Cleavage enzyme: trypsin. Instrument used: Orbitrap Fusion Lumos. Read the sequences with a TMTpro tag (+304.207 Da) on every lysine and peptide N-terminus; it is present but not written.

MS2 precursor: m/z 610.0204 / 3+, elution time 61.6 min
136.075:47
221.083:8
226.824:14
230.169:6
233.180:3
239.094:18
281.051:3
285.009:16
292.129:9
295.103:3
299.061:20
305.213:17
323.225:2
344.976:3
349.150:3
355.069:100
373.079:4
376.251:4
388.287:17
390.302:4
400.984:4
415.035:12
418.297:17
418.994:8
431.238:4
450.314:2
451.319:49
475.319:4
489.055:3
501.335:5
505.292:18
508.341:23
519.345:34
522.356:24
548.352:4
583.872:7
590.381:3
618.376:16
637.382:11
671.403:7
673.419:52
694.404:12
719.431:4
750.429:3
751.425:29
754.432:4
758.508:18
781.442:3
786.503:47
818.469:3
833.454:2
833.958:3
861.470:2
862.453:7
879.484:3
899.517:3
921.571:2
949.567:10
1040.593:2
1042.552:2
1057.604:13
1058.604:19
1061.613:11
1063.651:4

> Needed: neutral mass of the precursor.
In daltons, 1827.039, from (m/z − 1.00728) × 3.

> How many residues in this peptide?
Length: 12 residues.

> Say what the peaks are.
* 136.08 = imm Y
* 292.13 = YQ internal
* 305.21 = tag ion
* 349.15 = YQG internal
* 390.30 = a1
* 418.30 = b1
* 451.32 = y1
* 501.34 = b2-H2O
* 519.35 = b2
* 522.36 = y2
* 637.38 = y3
* 673.42 = b4
* 694.40 = y4
* 751.43 = y5
* 758.51 = a5
* 786.50 = b5
* 862.45 = y6-NH3
* 879.48 = y6
* 921.57 = a6
* 949.57 = b6
* 1042.55 = y7

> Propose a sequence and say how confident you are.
{"LTPGIYQGGN[Deamidated]AK": "99%"}

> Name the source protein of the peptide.
5'-nucleotidase (Bd3551, Q6MHJ1), residues 273 to 284.

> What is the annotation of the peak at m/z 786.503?
m/z 786.503 is b5: the first 5 residues (LTPGI), charge 1+.